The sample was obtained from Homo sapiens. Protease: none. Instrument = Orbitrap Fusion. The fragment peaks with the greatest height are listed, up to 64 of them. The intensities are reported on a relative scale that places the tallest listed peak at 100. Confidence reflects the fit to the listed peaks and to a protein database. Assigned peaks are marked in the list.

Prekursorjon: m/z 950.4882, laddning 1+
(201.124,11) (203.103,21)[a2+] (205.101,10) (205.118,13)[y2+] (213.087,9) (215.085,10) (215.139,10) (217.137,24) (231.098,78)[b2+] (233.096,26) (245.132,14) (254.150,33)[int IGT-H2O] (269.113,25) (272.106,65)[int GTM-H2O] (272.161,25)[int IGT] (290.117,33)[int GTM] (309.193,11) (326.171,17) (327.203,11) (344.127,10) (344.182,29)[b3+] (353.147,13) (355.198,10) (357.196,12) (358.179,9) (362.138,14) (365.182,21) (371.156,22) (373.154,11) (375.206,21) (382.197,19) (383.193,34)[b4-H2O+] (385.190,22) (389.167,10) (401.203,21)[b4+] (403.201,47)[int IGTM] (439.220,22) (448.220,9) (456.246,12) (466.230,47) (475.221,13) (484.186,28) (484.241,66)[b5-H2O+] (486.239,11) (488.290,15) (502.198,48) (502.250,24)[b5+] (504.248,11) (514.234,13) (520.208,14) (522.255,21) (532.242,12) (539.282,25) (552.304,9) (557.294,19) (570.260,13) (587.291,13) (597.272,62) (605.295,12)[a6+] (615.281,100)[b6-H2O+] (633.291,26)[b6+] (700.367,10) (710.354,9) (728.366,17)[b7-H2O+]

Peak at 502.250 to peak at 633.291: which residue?
Peak-to-peak difference 131.041; matches methionine (M), residue mass 131.040.

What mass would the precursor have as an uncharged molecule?
Mass (neutral) 949.481 Da, computed as (m/z − 1.00728) × 1.

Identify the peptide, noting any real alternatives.
TEIGTMISV - almost certain

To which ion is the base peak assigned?
m/z: 615.281 | Ion: b6-H2O+ | Description: the first 6 residues (TEIGTM), charge 1+ after loss of water

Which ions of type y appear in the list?
y2.

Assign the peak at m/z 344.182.
m/z 344.182 is identified as b3+, representing the first 3 residues (TEI), charge 1+.